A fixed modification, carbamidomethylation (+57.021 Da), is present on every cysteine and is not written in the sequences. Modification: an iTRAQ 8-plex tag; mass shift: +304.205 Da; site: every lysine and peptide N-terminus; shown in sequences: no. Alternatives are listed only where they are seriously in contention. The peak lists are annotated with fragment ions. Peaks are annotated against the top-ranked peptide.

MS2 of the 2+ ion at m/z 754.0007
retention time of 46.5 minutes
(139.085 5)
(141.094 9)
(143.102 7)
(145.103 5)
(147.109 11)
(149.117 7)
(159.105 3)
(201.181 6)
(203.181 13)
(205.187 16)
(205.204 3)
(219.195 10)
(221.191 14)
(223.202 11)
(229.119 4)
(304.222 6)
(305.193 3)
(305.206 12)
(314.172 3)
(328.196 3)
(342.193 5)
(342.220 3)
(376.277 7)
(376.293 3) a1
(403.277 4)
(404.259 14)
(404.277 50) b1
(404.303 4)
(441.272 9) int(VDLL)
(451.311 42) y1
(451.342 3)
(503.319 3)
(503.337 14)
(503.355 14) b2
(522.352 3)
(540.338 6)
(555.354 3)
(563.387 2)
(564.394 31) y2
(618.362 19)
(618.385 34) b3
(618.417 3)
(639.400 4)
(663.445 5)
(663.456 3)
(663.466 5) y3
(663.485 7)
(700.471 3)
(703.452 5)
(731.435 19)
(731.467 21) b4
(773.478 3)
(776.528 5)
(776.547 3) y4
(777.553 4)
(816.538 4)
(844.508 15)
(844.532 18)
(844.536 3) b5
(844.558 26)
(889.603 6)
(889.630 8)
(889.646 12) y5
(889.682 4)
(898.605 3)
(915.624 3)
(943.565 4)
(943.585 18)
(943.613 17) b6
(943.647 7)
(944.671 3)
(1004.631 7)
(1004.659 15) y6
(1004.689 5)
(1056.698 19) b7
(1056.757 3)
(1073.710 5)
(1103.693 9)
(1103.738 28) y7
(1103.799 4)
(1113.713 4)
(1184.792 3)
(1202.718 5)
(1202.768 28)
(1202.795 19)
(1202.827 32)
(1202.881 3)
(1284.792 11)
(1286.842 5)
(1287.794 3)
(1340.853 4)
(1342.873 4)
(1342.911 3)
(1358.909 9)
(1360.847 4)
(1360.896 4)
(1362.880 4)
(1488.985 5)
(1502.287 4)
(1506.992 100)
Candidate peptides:
* VVDLLVIK [0.99]
Monoisotopic mass: 1506.0006 Da | Protein: NADH dehydrogenase [ubiquinone] 1 alpha subcomplex subunit 6 (NDUFA6, A0ABI7ZHZ0) | Organism: Felis catus | Precursor neutral mass: 1505.987 Da | Order not fixed by the main ion series: none

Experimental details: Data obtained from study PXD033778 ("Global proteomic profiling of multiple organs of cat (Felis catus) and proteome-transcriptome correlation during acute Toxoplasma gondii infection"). The specimen is from Felis catus. Sample conditions: time: 7 days post-infection. The proteins were cleaved with trypsin. Mass spectrometer: TripleTOF 5600.